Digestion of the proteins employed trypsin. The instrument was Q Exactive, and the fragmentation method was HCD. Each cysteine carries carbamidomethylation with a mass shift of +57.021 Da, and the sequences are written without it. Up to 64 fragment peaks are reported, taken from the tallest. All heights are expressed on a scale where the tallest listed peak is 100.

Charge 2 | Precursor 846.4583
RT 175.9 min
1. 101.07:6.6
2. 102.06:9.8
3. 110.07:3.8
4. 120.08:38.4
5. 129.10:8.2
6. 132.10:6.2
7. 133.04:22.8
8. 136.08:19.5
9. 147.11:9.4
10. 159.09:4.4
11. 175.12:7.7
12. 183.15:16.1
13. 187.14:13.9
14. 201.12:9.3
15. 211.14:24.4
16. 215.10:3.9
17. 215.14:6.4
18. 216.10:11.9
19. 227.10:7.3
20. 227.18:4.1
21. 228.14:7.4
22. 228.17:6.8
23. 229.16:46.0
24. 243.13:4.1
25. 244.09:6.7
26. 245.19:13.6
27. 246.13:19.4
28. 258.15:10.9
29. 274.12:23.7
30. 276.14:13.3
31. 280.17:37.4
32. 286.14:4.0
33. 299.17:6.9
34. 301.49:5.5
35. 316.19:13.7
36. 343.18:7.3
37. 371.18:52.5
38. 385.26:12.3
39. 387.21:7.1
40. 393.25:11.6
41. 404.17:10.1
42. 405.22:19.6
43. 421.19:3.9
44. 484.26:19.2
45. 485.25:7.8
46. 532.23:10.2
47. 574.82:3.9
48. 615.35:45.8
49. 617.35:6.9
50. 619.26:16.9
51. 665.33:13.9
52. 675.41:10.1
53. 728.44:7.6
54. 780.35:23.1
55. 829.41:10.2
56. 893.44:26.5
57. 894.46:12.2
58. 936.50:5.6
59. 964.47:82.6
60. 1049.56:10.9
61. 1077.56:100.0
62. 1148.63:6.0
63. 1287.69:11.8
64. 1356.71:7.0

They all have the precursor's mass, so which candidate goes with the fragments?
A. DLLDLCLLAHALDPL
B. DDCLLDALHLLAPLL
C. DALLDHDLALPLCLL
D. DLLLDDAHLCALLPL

DALLDHDLALPLCLL, choice C.

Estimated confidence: 0.99
Peak annotations:
ion	m/z
immonium H	110.07
y1	132.10
immonium C(cam)	133.04
y2-H2O	227.18
y2	245.19
internal-PLC	371.18
y3-H2O	387.21
y3	405.22
internal-LPLC	484.26
y5	615.35
b6	665.33
y6	728.44
b7	780.35
b8	893.44
b9	964.47
b10	1077.56
b12	1287.69